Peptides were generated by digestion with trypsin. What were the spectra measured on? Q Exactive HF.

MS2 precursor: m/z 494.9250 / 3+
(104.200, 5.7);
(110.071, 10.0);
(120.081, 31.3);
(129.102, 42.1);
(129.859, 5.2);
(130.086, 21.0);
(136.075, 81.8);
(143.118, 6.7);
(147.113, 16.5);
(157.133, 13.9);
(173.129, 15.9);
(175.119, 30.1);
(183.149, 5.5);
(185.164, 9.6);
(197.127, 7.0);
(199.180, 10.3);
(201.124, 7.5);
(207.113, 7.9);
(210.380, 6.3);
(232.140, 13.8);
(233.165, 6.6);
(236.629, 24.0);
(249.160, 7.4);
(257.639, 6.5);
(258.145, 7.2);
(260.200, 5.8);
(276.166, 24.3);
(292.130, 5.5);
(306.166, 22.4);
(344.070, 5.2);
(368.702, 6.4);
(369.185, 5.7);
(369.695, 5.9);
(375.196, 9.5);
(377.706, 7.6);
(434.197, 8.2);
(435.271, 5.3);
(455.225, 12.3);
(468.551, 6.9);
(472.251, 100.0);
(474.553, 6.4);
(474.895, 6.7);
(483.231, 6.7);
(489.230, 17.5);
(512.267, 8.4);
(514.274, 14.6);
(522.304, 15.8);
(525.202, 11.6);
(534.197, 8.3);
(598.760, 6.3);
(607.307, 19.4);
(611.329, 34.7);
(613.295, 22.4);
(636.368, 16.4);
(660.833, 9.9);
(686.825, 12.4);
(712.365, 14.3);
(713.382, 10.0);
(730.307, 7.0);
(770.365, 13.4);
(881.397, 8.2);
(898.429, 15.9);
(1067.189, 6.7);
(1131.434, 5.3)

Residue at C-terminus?
R = arginine.

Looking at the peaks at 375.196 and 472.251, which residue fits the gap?
Here the gap is 97.055, a match for proline (P) with its residue mass of 97.053.

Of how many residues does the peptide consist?
The peptide has 12 residues.

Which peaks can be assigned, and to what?
immonium Y at 136.075; y1+ at 175.119; y4++ at 236.629; y3+ at 375.196; y4-NH3+ at 455.225; y4+ at 472.251; b5+ at 607.307; y6+ at 713.382; b6+ at 770.365; b7-NH3+ at 881.397; b7+ at 898.429

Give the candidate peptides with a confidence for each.
KISDYYQIPAER - 99%

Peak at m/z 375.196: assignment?
The identity of the m/z 375.196 peak is y3+: the last 3 residues (AER), charge 1+.

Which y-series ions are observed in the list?
y1, y3, y4 and y6.

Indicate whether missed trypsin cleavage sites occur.
1; cleavage was missed after K1.